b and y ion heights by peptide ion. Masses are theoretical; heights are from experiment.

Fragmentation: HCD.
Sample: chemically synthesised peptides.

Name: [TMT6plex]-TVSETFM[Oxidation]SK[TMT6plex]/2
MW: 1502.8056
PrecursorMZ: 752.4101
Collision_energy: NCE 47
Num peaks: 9
331.218 100 b1
376.276 51 y1
430.286 45 b2
463.308 31 y2
517.318 37 b3
610.343 1 y3
646.361 35 b4
747.409 22 b5
894.477 5 b6

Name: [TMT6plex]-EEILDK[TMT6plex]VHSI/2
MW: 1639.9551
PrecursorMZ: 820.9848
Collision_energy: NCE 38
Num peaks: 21
110.071 18 immonium H
219.134 3 y2
356.193 35 y3
359.213 42 b1
455.261 4 y4
464.277 4 y6++
488.255 67 b2
593.858 67 b6++
601.339 40 b3
643.392 71 b7++
711.922 86 b8++
714.424 25 b4
755.438 34 b9++
812.519 64 y5
829.450 100 b5
927.546 21 y6
1040.630 18 y7
1153.714 11 y8
1186.708 14 b6
1282.757 9 y9
1285.777 8 b7

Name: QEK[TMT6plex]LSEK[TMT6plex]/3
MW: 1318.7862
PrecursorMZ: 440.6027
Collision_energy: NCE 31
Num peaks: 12
258.108 7 b2
296.679 4 y3++
308.187 15 b3++
364.729 2 b4++
376.276 72 y1
472.766 2 b6++
505.318 69 y2
531.850 56 y5++
592.350 100 y3
596.371 17 y6++
615.366 5 b3
705.434 21 y4

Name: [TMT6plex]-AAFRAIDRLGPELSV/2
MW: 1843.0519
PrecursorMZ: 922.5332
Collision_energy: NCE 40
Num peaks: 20
118.086 3 y1
205.118 19 y2
301.207 60 b1
372.244 40 b2
487.785 63 b7++
519.313 25 b3
544.298 10 y5
565.835 21 b8++
675.414 20 b4
699.414 8 b11++
763.936 57 b12++
772.433 13 y14++
820.478 13 b13++
859.535 7 b6
863.994 17 b14++
870.504 100 y8
974.562 92 b7
985.531 7 y9
1098.615 7 y10
1169.652 20 y11

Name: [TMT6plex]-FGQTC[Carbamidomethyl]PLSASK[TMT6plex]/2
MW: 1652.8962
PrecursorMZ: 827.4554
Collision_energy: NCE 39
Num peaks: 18
376.276 61 y1
377.239 63 b1
434.260 59 b2
463.308 77 y2
562.319 83 b3
621.377 79 y4
663.366 53 b4
734.461 12 y5
823.397 64 b5
831.514 100 y6
920.450 6 b6
991.544 18 y7
1033.534 15 b7
1092.592 19 y8
1120.566 16 b8
1191.603 5 b9
1277.672 8 y10
1278.635 7 b10

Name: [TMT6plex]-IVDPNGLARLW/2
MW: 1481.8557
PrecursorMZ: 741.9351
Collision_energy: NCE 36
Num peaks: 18
205.097 2 y1
318.181 2 y2
343.254 14 b1
442.323 7 b2
474.282 1 y3
545.319 1 y4
557.350 71 b3
583.348 9 b9++
639.890 2 b10++
654.402 1 b4
715.425 4 y6
768.445 2 b5
825.467 8 b6
926.521 100 y8
938.551 3 b7
1009.588 2 b8
1041.548 4 y9
1140.616 7 y10

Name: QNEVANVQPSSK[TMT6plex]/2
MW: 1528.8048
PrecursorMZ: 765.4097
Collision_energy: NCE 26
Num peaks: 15
243.109 6 b2
372.151 14 b3
376.276 3 y1
463.308 4 y2
471.220 10 b4
542.257 5 b5
550.340 3 y3
647.393 100 y4
656.300 8 b6
755.368 10 b7
775.451 52 y5
874.520 16 y6
883.427 7 b8
988.562 25 y7
1059.600 28 y8

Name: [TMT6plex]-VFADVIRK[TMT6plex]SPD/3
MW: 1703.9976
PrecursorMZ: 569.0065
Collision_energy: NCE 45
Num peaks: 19
231.098 30 y2
318.130 5 y3
329.239 41 b1
472.790 3 y6++
476.307 22 b2
515.816 5 b7++
522.324 37 y7++
547.344 16 b3
579.838 1 y8++
615.356 2 y9++
662.371 100 b4
675.387 12 y4
688.890 10 y10++
761.440 18 b5
831.489 1 y5
874.524 6 b6
1030.625 2 b7
1043.641 1 y7
1376.774 3 y10

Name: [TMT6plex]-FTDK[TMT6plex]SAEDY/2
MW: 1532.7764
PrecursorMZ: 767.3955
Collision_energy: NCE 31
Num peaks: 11
377.239 9 b1
475.789 7 b4++
478.286 4 b2
519.305 7 b5++
554.824 9 b6++
593.313 30 b3
619.345 26 b7++
676.859 100 b8++
941.478 23 y6
1056.505 5 y7
1157.552 11 y8

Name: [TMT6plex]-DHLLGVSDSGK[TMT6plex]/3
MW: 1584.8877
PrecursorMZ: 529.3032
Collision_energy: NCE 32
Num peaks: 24
241.632 14 b2++
260.668 3 y3++
298.174 43 b3++
345.197 8 b1
354.716 20 b4++
376.276 15 y1
383.226 100 b5++
432.761 9 b6++
433.297 40 y2
476.277 6 b7++
482.256 99 b2
496.285 1 y8++
520.329 64 y3
533.790 11 b8++
577.306 3 b9++
595.340 55 b3
635.356 44 y4
708.424 18 b4
722.388 91 y5
765.446 33 b5
821.457 7 y6
864.514 8 b6
878.478 31 y7
991.562 4 y8

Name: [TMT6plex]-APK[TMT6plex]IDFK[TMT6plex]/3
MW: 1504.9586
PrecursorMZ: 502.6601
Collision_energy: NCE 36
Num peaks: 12
301.207 39 b1
376.276 13 y1
378.263 6 b3++
434.805 4 b4++
492.318 74 b5++
523.344 52 y2
554.860 3 y5++
565.852 3 b6++
603.387 100 y6++
638.371 15 y3
751.455 9 y4
983.629 4 b5

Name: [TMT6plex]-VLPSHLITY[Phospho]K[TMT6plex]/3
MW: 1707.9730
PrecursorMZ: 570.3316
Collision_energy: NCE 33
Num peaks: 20
329.239 2 b1
360.680 8 y3++
376.276 9 y1
382.237 100 b5++
417.222 7 y4++
438.779 57 b6++
442.323 7 b2
473.764 1 y5++
495.321 12 b7++
542.294 3 y6++
545.845 3 b8++
619.305 12 y2
626.407 30 b4
634.336 3 y8++
690.878 1 y9++
720.353 57 y3
763.466 14 b5
833.437 43 y4
876.550 3 b6
946.521 9 y5